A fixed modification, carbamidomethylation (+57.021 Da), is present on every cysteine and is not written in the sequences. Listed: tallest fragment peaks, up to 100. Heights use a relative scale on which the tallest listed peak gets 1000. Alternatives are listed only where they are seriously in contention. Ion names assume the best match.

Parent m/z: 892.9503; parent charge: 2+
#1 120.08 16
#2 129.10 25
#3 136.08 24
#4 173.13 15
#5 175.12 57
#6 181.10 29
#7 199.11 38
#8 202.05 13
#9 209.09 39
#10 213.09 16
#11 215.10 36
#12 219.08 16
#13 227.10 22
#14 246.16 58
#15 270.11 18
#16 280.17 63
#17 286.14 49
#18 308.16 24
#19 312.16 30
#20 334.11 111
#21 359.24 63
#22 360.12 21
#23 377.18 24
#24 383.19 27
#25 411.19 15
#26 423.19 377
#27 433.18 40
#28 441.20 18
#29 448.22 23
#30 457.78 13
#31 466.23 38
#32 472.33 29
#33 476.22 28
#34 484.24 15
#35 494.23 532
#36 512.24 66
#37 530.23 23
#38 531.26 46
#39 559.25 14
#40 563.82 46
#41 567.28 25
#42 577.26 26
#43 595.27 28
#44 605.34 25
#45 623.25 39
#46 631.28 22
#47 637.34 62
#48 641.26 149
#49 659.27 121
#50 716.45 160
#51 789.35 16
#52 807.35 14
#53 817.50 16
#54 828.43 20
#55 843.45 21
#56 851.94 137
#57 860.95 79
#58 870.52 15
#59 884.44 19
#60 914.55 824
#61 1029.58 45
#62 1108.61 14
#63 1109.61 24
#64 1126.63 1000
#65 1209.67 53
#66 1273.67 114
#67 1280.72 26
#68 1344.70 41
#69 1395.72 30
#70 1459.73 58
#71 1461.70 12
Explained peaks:
* 175.12 = y(1) +R
* 246.16 = y(2) +A
* 359.24 = y(3) +L
* 472.33 = y(4) +L
* 716.45 = y(6) +PF
* 817.50 = y(7) +T
* 914.55 = y(8) +P
* 457.78 = y(8)²⁺
* 1029.58 = y(9) +D
* 1126.63 = y(10) +P
* 563.82 = y(10)²⁺
* 1273.67 = y(11) +M(ox)
* 637.34 = y(11)²⁺
* 1344.70 = y(12) +A
* 1459.73 = y(13) +D
* 828.43 = y(15)²⁺ +PV
* 227.10 = b(2) +EP
* 441.20 = b(4) +VD
* 512.24 = b(5) +A
* 659.27 = b(6) +M(ox)
* 1108.61 = y(10)-H2O
* 1109.61 = y(10)-NH3
* 1209.67 = y(11)-CH4SO
* 605.34 = y(11)-CH4SO²⁺
* 209.09 = b(2)-H2O
* 308.16 = b(3)-H2O
* 423.19 = b(4)-H2O
* 494.23 = b(5)-H2O
* 595.27 = b(6)-CH4SO
* 641.26 = b(6)-H2O
* 807.35 = b(8)-CH4SO
* 199.11 = a(2)
* 484.24 = a(5)
* 631.28 = a(6)
* 860.95 = parent-CH4SO²⁺
* 884.44 = parent-NH3²⁺
* 213.09 = int(PD)
* 215.10 = int(VD)
* 219.08 = int(AM(ox))
* 286.14 = int(VDA)
* 312.16 = int(PVD)
* 334.11 = int(DAM(ox))
* 360.12 = int(M(ox)PD)
* 383.19 = int(PVDA)
* 411.19 = int(PDPT)
* 433.18 = int(VDAM(ox))
* 530.23 = int(PVDAM(ox))
* 120.08 = imm(F)
Candidate: EPVDAM(ox)PDPTPFLLAR [0.99]
Mods: oxidation on M6
Molecular formula: C80H125N19O25S
Calculated mass: 1783.8815 Da
Mass error: +2.6 ppm
Explained intensity: 87%
Backbone bonds with an ion: 14 of 15
Protein: Coiled-coil domain-containing protein 92 (CCDC92, Q53HC0)
Species: Homo sapiens
Measured neutral mass: 1783.886 Da
Order not fixed by the main ion series: P11-F12

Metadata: Derived from Homo sapiens. Digestion of the proteins employed trypsin. Frag. method: HCD.